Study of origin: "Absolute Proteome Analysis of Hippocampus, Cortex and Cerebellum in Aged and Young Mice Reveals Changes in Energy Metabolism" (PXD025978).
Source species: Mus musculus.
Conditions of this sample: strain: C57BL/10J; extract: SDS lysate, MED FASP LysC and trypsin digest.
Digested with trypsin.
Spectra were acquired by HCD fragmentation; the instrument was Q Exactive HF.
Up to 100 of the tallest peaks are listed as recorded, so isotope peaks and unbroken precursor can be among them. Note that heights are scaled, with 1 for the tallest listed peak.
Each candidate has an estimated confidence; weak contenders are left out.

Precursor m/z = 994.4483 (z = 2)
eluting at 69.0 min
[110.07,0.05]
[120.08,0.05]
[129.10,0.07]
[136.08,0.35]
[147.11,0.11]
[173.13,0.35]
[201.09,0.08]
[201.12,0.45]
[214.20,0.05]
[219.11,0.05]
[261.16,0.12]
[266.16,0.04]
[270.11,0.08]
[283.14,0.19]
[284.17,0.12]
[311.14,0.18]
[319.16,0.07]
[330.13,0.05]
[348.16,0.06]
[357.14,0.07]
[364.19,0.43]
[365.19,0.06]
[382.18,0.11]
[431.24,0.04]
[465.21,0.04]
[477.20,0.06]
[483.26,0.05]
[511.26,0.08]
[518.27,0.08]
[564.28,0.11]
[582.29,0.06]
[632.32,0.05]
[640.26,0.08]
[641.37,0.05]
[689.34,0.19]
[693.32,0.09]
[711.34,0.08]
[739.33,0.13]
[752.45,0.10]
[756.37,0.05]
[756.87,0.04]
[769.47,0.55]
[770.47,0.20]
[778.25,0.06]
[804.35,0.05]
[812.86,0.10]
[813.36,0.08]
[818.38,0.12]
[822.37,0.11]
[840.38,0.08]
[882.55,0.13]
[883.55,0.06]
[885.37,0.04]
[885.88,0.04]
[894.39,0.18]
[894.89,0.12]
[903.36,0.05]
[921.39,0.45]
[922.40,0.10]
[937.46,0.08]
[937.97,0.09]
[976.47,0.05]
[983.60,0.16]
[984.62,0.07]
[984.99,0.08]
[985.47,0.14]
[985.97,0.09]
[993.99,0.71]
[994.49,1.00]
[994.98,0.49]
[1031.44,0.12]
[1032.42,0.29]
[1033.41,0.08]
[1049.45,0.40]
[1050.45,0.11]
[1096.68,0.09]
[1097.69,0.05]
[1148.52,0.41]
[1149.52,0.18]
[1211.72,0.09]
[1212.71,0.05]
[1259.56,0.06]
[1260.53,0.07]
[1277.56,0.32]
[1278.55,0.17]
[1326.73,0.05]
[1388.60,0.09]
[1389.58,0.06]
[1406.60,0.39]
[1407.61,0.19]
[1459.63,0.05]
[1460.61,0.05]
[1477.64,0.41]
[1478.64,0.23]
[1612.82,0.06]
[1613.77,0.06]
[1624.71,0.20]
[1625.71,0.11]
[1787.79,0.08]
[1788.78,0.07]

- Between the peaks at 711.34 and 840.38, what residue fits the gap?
  A gap of 129.04 fits glutamate (E), residue mass 129.04.

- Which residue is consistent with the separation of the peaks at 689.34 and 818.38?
  Difference 129.04, in line with glutamate (E) (residue mass 129.04).

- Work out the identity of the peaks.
    147.11 y1 +K
  284.17 y2 +H
  431.24 y3 +F
  518.27 y4 +S
  632.32 y5 +N
  689.34 y6 +G
  818.38 y7 +E
  921.39 y8 +C
  1049.45 y9 +Q
  1148.52 y10 +V
  1277.56 y11 +E
  1406.60 y12 +E
  1477.64 y13 +A
  739.33 y13²⁺
  1624.71 y14 +F
  812.86 y14²⁺
  1787.79 y15 +Y
  894.39 y15²⁺
  201.12 b2 +TV
  364.19 b3 +Y
  582.29 b5 +FA
  711.34 b6 +E
  840.38 b7 +E
  129.10 y1-H2O
  266.16 y2-H2O
  1031.44 y9-H2O
  1032.42 y9-NH3
  1259.56 y11-H2O
  1260.53 y11-NH3
  1388.60 y12-H2O
  1389.58 y12-NH3
  1459.63 y13-H2O
  1460.61 y13-NH3
  804.35 y14-NH3²⁺
  564.28 b5-H2O
  693.32 b6-H2O
  822.37 b7-H2O
  173.13 a2
  201.09 int. AE
  219.11 int. FA
  283.14 int. YF-CO
  311.14 int. YF
  330.13 int. AEE
  348.16 int. FAE
  382.18 int. YFA
  477.20 int. FAEE
  110.07 imm H
  120.08 imm F
  136.08 imm Y
  365.19 b3 13C
  813.36 y14²⁺ 13C
  894.89 y15²⁺ 13C
  922.40 y8 13C
  1050.45 y9 13C
  1149.52 y10 13C
  1407.61 y12 13C
  1478.64 y13 13C
  1625.71 y14 13C
  1788.78 y15 13C

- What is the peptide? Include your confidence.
  TVYFAEEVQCEGNSFHK 99%

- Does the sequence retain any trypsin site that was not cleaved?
  None.

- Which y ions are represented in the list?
  y1, y2, y3, y4, y5, y6, y7, y8, y9, y10, y11, y12, y13, y14 and y15.

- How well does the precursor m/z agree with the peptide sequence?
  Calculated m/z: 994.4464; error: +1.9 ppm.